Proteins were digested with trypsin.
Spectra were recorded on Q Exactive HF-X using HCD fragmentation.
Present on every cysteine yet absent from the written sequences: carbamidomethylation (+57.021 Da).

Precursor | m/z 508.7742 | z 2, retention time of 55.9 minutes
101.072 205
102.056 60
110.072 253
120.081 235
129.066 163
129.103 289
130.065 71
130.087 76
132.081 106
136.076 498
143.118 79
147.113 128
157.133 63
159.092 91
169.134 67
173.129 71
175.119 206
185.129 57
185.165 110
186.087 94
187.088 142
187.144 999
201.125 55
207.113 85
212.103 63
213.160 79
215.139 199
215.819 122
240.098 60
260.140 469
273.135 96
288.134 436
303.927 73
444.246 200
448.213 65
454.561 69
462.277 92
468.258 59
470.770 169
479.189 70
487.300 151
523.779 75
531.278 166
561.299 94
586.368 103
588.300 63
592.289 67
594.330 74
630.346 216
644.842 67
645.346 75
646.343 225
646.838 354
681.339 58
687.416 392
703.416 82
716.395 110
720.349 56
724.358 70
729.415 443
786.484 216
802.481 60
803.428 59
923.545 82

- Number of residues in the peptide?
  The peptide is 9 residues long.

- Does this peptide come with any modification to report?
  No reportable modification.

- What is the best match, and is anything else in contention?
  #1 TWVVSPAEK (confident, 99%)

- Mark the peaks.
  147.11 -> y(1) | 444.25 -> y(4) | 531.28 -> y(5) | 630.35 -> y(6) | 729.42 -> y(7) | 288.13 -> b(2) | 129.10 -> y(1)-H2O | 130.09 -> y(1)-NH3 | 468.26 -> b(4)-H2O | 260.14 -> a(2) | 102.06 -> imm E | 159.09 -> imm W
Probable co-eluting peptide: TLQEEHVTVAQLR (3+), giving 175.12 -> y(1) | 215.14 -> b(2) | 487.30 -> y(4) | 586.37 -> y(5) | 687.42 -> y(6) | 786.48 -> y(7) | 923.55 -> y(8)